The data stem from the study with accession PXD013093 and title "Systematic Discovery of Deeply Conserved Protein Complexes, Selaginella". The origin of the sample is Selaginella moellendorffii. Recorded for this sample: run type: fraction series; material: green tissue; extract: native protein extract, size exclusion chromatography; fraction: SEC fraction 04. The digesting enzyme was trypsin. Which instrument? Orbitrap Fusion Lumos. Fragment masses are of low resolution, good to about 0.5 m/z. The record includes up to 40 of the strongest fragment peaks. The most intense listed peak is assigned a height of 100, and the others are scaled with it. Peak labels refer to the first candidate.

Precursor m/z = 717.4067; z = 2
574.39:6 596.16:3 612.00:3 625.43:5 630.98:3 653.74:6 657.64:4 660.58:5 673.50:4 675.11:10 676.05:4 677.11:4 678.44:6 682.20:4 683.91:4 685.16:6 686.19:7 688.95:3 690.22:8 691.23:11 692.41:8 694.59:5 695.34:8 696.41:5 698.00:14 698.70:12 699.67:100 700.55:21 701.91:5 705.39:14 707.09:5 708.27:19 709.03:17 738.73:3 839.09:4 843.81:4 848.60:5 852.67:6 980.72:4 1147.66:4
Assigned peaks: 708.27: parent-18(2+), 848.60: b8
Proposed peptides:
1. IAAVVQHEWRPK, 0.98
Calculated mass: 1432.7939 Da
Error: +3.4 ppm
Share of listed intensity explained: 7%
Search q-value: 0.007